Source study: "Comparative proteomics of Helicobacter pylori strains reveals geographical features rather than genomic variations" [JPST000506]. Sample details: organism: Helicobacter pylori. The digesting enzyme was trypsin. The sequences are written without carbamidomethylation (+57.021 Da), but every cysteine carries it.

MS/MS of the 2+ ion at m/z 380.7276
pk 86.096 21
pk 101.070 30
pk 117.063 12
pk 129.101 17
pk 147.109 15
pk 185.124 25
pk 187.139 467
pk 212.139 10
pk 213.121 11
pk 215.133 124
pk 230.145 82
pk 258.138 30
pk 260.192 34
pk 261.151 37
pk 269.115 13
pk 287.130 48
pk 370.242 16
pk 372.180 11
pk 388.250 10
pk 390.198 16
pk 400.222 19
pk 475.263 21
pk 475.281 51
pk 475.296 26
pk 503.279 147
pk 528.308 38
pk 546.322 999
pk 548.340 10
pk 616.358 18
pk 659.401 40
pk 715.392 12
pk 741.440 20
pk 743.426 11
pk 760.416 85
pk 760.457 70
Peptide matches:
1) TIASQLK, probability 99%
Elemental formula: C33H61N9O11 | Theoretical neutral mass: 759.4491 Da | Precursor mass error: -11.0 ppm | Neutral mass: 759.441 Da | Order not shown by the fragments: none
Assignments:
| m/z | ion |
|---|---|
| 86.096 | imm. L/I |
| 101.070 | imm. Q |
| 129.101 | y1-H2O |
| 147.109 | y1 |
| 185.124 | int(IA) |
| 187.139 | a2 |
| 215.133 | b2 |
| 260.192 | y2 |
| 287.130 | int(ASQ) |
| 370.242 | y3-H2O |
| 388.250 | y3 |
| 475.281 | y4 |
| 528.308 | y5-H2O |
| 546.322 | y5 |
| 659.401 | y6 |